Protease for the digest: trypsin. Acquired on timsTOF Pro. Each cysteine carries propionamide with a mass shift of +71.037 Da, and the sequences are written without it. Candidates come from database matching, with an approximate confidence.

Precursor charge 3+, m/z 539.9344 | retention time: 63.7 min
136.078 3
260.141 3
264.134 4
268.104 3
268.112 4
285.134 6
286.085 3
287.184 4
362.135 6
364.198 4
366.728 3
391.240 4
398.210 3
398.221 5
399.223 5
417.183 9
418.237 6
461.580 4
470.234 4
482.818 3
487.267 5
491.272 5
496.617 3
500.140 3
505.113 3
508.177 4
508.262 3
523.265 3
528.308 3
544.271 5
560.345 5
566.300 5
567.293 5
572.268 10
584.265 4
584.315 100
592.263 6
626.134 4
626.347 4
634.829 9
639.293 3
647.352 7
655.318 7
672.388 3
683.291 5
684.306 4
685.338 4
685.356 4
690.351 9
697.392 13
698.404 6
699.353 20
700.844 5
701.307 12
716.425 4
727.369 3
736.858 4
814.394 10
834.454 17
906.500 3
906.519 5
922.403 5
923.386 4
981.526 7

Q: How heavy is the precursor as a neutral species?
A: 1616.781 Da, i.e. (m/z − 1.00728) × 3.

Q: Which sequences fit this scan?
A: GYECLFHIPGSPAR (confidence 99%)

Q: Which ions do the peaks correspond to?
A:
ion	m/z
imm(Y)	136.078
int. FH	285.134
int. LFH	398.221
int. ECL	417.183
y5-NH3	470.234
y5	487.267
y9++	491.272
y6-H2O	566.300
y6-NH3	567.293
int. CLFH	572.268
y6	584.315
y11++	634.829
y12-H2O++	690.351
y7	697.392
y12++	699.353
y8	834.454
y9	981.526

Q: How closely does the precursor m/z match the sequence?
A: The m/z should be 539.9329 in theory, so the error is +2.7 ppm.

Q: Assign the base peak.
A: The ion y6 gives the peak at m/z 584.315; it corresponds to the last 6 residues (PGSPAR), charge 1+.